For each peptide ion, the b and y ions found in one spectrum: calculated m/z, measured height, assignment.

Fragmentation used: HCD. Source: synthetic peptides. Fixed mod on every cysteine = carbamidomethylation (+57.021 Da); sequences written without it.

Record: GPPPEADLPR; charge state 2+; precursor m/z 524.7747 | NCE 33
155.081 (45) [b2]  175.119 (15) [y1]  252.134 (7) [b3]  272.172 (11) [y2]
349.187 (1) [b4]  385.256 (15) [y3]  399.211 (7) [y7²⁺]  447.738 (20) [y8²⁺]
496.264 (2) [y9²⁺]  500.283 (1) [y4]  571.320 (7) [y5]  700.362 (5) [y6]
797.415 (56) [y7]  894.468 (100) [y8]

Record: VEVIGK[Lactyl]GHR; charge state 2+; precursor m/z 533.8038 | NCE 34
175.119 (15) [y1]  229.118 (94) [b2]  285.161 (1) [y4²⁺]  312.178 (3) [y2]
313.672 (4) [y5²⁺]  328.187 (29) [b3]  369.199 (15) [y3]  370.214 (14) [y6²⁺]
419.748 (9) [y7²⁺]  484.270 (5) [y8²⁺]  569.315 (8) [y4]  626.337 (100) [y5]
739.421 (77) [y6]  838.489 (67) [y7]  967.532 (16) [y8]

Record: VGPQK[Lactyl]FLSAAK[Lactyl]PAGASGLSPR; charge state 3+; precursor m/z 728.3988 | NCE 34
157.097 (1) [b2]  175.119 (7) [y1]  254.150 (2) [b3]  272.172 (2) [y2]
359.204 (2) [y3]  382.208 (2) [b4]  456.749 (11) [y10²⁺]  529.309 (3) [y5]
556.807 (2) [y11²⁺]  582.325 (6) [b5]  616.341 (8) [y6]  687.378 (3) [y7]
727.902 (3) [y15²⁺]  729.393 (7) [b6]  744.400 (22) [y8]  815.437 (12) [y9]
842.477 (7) [b7]  912.490 (100) [y10]  1000.546 (5) [b9]  1071.583 (12) [b10]
1112.606 (2) [y11]  1183.643 (2) [y12]  1271.699 (4) [b11]

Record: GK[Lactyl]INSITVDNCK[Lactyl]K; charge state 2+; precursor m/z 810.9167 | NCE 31
147.113 (7) [y1]  258.145 (100) [b2]  347.229 (10) [y2]  371.229 (21) [b3]
468.726 (1) [y7²⁺]  485.272 (6) [b4]  507.260 (1) [y3]  572.304 (7) [b5]
685.388 (3) [b6]  786.436 (1) [b7]  835.398 (1) [y6]  885.504 (1) [b8]
1000.531 (1) [b9]  1049.530 (1) [y8]  1114.574 (1) [b10]  1250.604 (1) [y10]
1274.604 (1) [b11]

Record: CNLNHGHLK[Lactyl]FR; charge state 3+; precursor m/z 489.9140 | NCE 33
175.119 (32) [y1]  318.197 (4) [y4²⁺]  322.187 (31) [y2]  386.727 (19) [y5²⁺]
415.238 (25) [y6²⁺]  483.767 (73) [y7²⁺]  522.303 (72) [y3]  540.789 (37) [y8²⁺]
597.331 (34) [y9²⁺]  635.388 (100) [y4]  654.352 (22) [y10²⁺]  696.288 (3) [b6]
772.446 (48) [y5]  829.468 (91) [y6]  966.527 (21) [y7]  1080.570 (6) [y8]

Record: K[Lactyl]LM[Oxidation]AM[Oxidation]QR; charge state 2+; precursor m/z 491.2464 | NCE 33
175.119 (32) [y1]  266.644 (6) [b4²⁺]  303.178 (18) [y2]  314.207 (40) [b2]
450.213 (17) [y3]  461.243 (19) [b3]  521.250 (67) [y4]  668.285 (100) [y5]
679.315 (7) [b5]  781.370 (38) [y6]

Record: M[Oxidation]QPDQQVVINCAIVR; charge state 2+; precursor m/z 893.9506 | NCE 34
175.119 (100) [y1]  274.187 (26) [y2]  276.101 (99) [b2]  373.154 (5) [b3]
387.271 (30) [y3]  458.309 (21) [y4]  488.181 (11) [b4]  616.240 (10) [b5]
744.298 (11) [b6]  843.367 (11) [b7]  942.435 (7) [b8]